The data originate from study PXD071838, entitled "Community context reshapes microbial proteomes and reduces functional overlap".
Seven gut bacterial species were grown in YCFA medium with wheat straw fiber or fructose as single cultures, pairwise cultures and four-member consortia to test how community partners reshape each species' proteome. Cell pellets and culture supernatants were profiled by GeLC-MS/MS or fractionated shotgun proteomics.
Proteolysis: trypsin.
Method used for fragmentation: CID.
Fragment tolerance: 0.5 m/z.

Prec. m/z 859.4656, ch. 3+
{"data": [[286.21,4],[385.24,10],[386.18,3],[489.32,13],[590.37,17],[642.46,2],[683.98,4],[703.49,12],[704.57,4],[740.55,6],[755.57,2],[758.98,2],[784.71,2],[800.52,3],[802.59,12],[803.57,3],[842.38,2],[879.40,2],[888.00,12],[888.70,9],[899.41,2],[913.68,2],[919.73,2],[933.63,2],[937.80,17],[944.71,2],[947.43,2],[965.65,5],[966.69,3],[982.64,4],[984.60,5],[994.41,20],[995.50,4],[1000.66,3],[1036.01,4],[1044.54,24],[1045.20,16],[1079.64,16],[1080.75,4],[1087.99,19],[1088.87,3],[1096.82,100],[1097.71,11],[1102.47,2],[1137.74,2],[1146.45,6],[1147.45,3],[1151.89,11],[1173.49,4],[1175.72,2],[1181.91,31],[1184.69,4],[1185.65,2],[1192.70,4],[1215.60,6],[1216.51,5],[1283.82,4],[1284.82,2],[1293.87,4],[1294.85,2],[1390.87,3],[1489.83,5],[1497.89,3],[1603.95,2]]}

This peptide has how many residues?
Length: 25 residues.

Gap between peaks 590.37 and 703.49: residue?
The two peaks differ by 113.12; this matches leucine or isoleucine (L/I), residue mass 113.08.

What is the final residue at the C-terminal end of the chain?
The residue is lysine (K).

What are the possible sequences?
{"TIAVPTTAGTAAEVTINYVITDVQK": 0.99}

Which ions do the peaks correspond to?
b3 286.21; b4 385.24; b4 M+1 386.18; y4 489.32; y5 590.37; b15-H2O++ 683.98; y6 703.49; y6 M+1 704.57; b16-H2O++ 740.55; b8 755.57; y7 802.59; y7 M+1 803.57; b18++ 888.00; b10 913.68; b19++ 937.80; y8 965.65; y8 M+1 966.69; b11 984.60; b20++ 994.41; b21++ 1044.54; y9 1079.64; y9 M+1 1080.75; y21-H2O++ or y21-NH3++ 1087.99; y21++ 1096.82; y22++ 1146.45; b23++ 1151.89; y10-NH3 1175.72; y23++ 1181.91; b13 1184.69; b13 M+1 1185.65; y10 1192.70; b14 1283.82; b14 M+1 1284.82; y11 1293.87; y11 M+1 1294.85; b16 1497.89

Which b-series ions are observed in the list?
b3, b4, b8, b10, b11, b13, b14, b16, b18, b19, b20, b21 and b23.

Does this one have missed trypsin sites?
No site was missed.

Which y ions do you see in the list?
y4, y5, y6, y7, y8, y9, y10, y11, y21, y22 and y23.

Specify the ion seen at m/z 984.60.
m/z 984.60 is labelled b11, which refers to the first 11 residues (TIAVPTTAGTA), charge 1+.